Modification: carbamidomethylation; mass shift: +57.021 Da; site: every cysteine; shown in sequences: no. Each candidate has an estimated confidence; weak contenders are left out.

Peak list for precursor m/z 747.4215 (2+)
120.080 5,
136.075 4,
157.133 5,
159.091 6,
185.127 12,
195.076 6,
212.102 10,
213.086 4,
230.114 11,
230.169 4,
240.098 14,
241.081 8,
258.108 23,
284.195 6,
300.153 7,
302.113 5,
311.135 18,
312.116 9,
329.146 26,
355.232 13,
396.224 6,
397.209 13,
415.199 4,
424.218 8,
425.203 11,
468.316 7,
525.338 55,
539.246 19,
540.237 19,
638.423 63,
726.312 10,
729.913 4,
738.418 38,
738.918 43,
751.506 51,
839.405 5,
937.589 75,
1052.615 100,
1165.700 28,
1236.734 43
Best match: QEAIDWLLGLAVR[Label:13C(6)15N(4)] 99%
Modifications: a heavy SILAC label on R13 | Molecular formula: C62[13C]6H110N14[15N]4O19 | Monoisotopic mass: 1492.8277 Da | Intensity explained: 89% | Species: Homo sapiens | Neutral mass: 1492.828 Da
Fragment annotation: 159.091 (Imm-W); 185.127 (y1); 230.114 (a2); 240.098 (b2-H2O); 241.081 (b2-NH3); 258.108 (b2); 284.195 (y2); 300.153 (internal-AID); 302.113 (internal-DW); 311.135 (b3-H2O); 312.116 (b3-NH3); 329.146 (b3); 355.232 (y3); 415.199 (internal-IDW); 424.218 (b4-H2O); 425.203 (b4-NH3); 468.316 (y4); 525.338 (y5); 539.246 (b5-H2O); 638.423 (y6); 726.312 (b6-NH3); 738.418 (precursor-H2O(2+)); 738.918 (precursor-H2O(2+) 13C); 751.506 (y7); 937.589 (y8); 1052.615 (y9); 1165.700 (y10); 1236.734 (y11)

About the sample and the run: Sample from Homo sapiens. Sample conditions: strain: HEK293T; material: cells; extract: FLAG pull-down of PP7-tagged RNA. Protein cleavage by trypsin. Instrument: Orbitrap Fusion; fragmentation: HCD.